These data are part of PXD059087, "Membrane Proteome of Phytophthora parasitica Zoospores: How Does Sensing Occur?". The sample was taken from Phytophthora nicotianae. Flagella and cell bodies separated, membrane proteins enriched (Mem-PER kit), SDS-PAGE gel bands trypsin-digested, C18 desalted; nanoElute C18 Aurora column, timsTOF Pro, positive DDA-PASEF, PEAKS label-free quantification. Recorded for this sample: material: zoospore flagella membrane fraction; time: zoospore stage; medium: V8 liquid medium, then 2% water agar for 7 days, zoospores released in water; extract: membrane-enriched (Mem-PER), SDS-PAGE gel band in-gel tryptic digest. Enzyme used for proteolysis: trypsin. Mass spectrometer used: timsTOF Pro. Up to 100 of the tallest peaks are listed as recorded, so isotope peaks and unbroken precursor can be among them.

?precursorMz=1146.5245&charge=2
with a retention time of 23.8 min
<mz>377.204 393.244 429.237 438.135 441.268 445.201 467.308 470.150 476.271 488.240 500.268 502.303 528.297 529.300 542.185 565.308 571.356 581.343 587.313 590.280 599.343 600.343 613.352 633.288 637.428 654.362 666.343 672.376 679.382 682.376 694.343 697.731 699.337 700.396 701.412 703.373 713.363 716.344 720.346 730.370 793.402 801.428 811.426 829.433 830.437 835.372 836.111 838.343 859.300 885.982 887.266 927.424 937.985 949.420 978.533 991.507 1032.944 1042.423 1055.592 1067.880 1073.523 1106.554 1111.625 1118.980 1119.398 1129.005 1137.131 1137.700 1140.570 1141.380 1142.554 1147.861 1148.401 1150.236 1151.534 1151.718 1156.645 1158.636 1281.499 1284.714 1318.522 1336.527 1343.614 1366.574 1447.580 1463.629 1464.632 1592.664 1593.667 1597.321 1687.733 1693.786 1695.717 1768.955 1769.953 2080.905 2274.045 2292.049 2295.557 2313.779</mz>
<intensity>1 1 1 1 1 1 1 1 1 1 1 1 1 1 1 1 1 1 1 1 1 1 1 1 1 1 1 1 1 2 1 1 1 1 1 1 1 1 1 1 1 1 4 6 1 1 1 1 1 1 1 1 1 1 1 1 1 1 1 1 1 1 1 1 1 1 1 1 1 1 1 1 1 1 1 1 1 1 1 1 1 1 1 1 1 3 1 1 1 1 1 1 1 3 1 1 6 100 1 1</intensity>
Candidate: LVDLSATEPTDSNNDDEVETK
Est. probability: 0.60
Peak labels: 377.204 y3, 441.268 b4, 476.271 y4, 528.297 b5, 529.300 b5 13C, 587.313 y5-18, 599.343 b6, 600.343 b6 13C, 682.376 b7-18, 700.396 b7, 720.346 y6, 811.426 b8-18, 829.433 b8, 830.437 b8 13C, 835.372 y7, 838.343 y15-18^2+, 949.420 y8, 1142.554 b11, 1343.614 b13, 1366.574 y12, 1463.629 y13, 1464.632 y13 13C, 1592.664 y14, 1593.667 y14 13C, 1687.733 b16, 2292.049 precursor